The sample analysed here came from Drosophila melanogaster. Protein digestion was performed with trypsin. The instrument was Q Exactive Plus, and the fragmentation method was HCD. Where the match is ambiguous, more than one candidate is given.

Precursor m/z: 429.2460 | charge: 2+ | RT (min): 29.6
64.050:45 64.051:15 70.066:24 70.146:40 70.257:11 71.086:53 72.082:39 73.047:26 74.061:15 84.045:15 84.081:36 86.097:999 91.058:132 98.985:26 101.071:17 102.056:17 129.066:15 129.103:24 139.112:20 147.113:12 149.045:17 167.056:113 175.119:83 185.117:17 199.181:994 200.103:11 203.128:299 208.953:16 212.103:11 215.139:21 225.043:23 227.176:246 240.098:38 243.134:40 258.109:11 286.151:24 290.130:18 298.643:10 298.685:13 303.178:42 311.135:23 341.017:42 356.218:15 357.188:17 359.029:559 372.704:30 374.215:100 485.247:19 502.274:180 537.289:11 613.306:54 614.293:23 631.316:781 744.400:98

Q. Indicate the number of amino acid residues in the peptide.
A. 7 residues.

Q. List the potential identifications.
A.
1) LIEQAQR | confident

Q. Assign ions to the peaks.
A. y1 +R 175.119 | y2 +Q 303.178 | y3 +A 374.215 | y4 +Q 502.274 | y5 +E 631.316 | y6 +I 744.400 | y6++ 372.704 | b2 +LI 227.176 | b3 +E 356.218 | y2-NH3 286.151 | y3-NH3 357.188 | y4-NH3 485.247 | y5-H2O 613.306 | y5-NH3 614.293 | a2 199.181 | int. QA 200.103 | int. IE-CO 215.139 | int. EQ-H2O 240.098 | int. IE 243.134 | int. EQ 258.109 | immonium E-H2O 84.045 | immonium L/I 86.097 | immonium Q 101.071 | immonium E 102.056

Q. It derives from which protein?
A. Rhea, isoform B (rhea, Q9VSL8), residues 1179 to 1185 (not unique: other genes encoding it, 2).

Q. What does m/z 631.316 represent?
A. It is y5 at m/z 631.316: the last 5 residues (EQAQR), charge 1+.